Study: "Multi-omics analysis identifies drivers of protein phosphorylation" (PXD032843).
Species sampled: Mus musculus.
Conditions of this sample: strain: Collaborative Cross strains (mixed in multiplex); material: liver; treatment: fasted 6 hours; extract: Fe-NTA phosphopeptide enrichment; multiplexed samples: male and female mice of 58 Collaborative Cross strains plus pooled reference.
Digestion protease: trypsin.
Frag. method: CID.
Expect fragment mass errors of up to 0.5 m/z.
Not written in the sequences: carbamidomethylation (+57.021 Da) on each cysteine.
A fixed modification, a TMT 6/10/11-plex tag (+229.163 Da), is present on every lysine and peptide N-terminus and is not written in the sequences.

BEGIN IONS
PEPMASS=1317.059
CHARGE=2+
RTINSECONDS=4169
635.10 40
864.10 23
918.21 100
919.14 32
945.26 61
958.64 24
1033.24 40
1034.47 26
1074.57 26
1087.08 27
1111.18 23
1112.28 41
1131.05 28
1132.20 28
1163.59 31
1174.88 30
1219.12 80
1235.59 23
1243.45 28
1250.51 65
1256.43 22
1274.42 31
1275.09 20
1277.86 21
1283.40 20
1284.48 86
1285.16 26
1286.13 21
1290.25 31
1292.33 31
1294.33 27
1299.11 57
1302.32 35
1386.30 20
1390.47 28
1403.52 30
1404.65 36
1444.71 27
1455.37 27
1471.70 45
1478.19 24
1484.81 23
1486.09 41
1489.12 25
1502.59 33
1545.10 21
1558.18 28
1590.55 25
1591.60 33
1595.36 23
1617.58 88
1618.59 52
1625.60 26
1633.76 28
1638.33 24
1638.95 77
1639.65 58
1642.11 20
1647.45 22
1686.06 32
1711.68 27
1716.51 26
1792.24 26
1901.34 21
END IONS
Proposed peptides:
* AEAAEEDETVEVDVS[+79.9663]DEEMAR | probable
Modified residues: phosphorylation on S15
Theoretical neutral mass: 2632.0938 Da
Explained intensity: 26%
Cleavages seen: 7 of 20
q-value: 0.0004
Source protein: M-phase phosphoprotein 6 (Mphosph6, Q9D1Q1)
Residues: 97-117
Species: Mus musculus
Measured neutral mass: 2632.103 Da
Order taken from the database: A1-D7, E8-V10, S15-D16, E17-R21
Assignments:
ion	m/z
y8-H3PO4	918.21
b13	1617.58
b7	945.26
b13 13C	1618.59
y5	635.10
y9-H3PO4	1033.24
b12	1502.59
y8-H3PO4 13C	919.14
b10	1274.42
b11	1403.52
b14	1716.51
y14-H3PO4	1590.55
b10-H2O	1256.43